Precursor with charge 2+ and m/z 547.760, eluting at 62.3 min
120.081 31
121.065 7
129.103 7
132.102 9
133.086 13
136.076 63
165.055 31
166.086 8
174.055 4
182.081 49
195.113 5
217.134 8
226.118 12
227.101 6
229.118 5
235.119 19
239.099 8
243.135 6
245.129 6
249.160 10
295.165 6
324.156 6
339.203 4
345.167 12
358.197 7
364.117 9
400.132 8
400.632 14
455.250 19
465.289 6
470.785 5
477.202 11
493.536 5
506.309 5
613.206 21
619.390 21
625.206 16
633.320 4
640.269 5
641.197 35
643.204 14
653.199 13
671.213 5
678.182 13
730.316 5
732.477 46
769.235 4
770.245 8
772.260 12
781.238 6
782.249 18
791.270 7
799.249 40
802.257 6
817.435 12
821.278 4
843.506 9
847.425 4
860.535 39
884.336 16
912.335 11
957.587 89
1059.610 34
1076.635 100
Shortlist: {"M[Oxidation]TDLYPPEL": "probable"}
Mods: oxidation on M1
Share of listed intensity explained: 12%
Backbone bonds with an ion: 5 of 8
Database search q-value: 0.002
Source protein: Surfeit locus protein 2 (SURF2, Q15527)
Precursor neutral mass: 1093.505 Da
Annotation:
120.081 31 unknown
121.065 7 unknown
129.103 7 unknown
132.102 9 y1
133.086 13 unknown
136.076 63 immonium Y
165.055 31 unknown
166.086 8 unknown
174.055 4 unknown
182.081 49 unknown
195.113 5 unknown
217.134 8 unknown
226.118 12 unknown
227.101 6 unknown
229.118 5 unknown
235.119 19 unknown
239.099 8 unknown
243.135 6 y2-H2O
245.129 6 unknown
249.160 10 unknown
295.165 6 unknown
324.156 6 unknown
339.203 4 unknown
345.167 12 unknown
358.197 7 y3
364.117 9 b3
400.132 8 unknown
400.632 14 unknown
455.250 19 y4
465.289 6 unknown
470.785 5 unknown
477.202 11 b4
493.536 5 unknown
506.309 5 unknown
613.206 21 unknown
619.390 21 unknown
625.206 16 unknown
633.320 4 unknown
640.269 5 b5
641.197 35 unknown
643.204 14 unknown
653.199 13 unknown
671.213 5 unknown
678.182 13 unknown
730.316 5 unknown
732.477 46 unknown
769.235 4 unknown
770.245 8 unknown
772.260 12 unknown
781.238 6 unknown
782.249 18 unknown
791.270 7 unknown
799.249 40 unknown
802.257 6 unknown
817.435 12 unknown
821.278 4 unknown
843.506 9 unknown
847.425 4 unknown
860.535 39 unknown
884.336 16 unknown
912.335 11 unknown
957.587 89 unknown
1059.610 34 unknown
1076.635 100 unknown
Probably co-isolated: HPQIIIRAF [z=2] - y1 (166.086) | b2 (235.119) | y4 (506.309) | y5 (619.390) | y6 (732.477) | y7 (860.535) | y8 (957.587)

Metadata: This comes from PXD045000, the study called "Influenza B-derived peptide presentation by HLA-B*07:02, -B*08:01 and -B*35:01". Species: Homo sapiens. Experimental condition: strain: C1R.B*35:01; material: B-lymphoblastoid cells; genotype: transfected with HLA-B*35:01; treatment: uninfected; extract: HLA class I peptides immunopurified with W6/32 antibody; fraction: pool 4. The spectra come from peptides that were not subjected to protease digestion. Note that the instrument was Q Exactive.